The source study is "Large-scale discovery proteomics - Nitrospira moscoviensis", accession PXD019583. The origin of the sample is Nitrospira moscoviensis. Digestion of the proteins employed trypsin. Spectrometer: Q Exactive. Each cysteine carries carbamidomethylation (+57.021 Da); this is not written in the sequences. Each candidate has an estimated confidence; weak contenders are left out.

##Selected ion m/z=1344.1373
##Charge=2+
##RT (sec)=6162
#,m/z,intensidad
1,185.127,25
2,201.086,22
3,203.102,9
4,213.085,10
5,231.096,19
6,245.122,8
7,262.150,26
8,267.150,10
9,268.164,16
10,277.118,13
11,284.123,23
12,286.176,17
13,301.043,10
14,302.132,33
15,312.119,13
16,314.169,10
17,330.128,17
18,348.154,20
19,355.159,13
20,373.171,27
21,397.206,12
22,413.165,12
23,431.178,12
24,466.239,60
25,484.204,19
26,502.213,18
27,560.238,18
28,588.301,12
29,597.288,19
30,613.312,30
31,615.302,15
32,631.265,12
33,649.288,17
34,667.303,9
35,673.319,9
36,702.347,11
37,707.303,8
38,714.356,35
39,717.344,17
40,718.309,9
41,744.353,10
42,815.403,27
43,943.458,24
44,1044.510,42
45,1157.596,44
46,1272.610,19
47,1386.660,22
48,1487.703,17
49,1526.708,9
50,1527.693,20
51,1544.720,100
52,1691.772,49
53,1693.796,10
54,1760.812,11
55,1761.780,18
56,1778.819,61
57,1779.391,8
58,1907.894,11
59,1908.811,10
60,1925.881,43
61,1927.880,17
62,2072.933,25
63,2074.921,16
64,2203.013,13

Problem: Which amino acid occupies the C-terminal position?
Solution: R, that is, arginine.

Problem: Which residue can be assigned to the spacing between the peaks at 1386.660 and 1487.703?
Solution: The residue mass of threonine (T) is 101.048, which matches the gap of 101.043.

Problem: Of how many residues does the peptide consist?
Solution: Residues: 24.

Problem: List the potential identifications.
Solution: {"IATEAEFFSFGTNDLTQTTFGFSR": "90%"}

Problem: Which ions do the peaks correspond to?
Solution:
185.127 → b2
201.086 → int EA
203.102 → int TT
213.085 → int TE-H2O
231.096 → int TE
245.122 → y2-NH3
262.150 → y2
268.164 → b3-H2O
277.118 → int EF
284.123 → int ATE-H2O
286.176 → b3
302.132 → int ATE
312.119 → int EAE-H2O
330.128 → int EAE
348.154 → int AEF
373.171 → int ATEA
397.206 → b4-H2O
431.178 → int TEAE
466.239 → y4
597.288 → b6-H2O
613.312 → y5
615.302 → b6
714.356 → y6
744.353 → y13++
815.403 → y7
943.458 → y8
1044.510 → y9
1157.596 → y10
1272.610 → y11
1386.660 → y12
1487.703 → y13
1526.708 → y14-H2O
1527.693 → y14-NH3
1544.720 → y14
1691.772 → y15
1760.812 → y16-H2O
1761.780 → y16-NH3
1778.819 → y16
1907.894 → y17-H2O
1925.881 → y17
2072.933 → y18
2074.921 → b19

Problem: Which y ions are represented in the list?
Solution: y2, y4, y5, y6, y7, y8, y9, y10, y11, y12, y13, y14, y15, y16, y17 and y18.

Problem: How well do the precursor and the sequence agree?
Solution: Since the calculated m/z is 1344.1348, the error works out to +1.8 ppm.

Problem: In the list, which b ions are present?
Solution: b2, b3, b6 and b19.

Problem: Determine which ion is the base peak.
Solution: At m/z 1544.720: y14, corresponding to the last 14 residues (GTNDLTQTTFGFSR), charge 1+.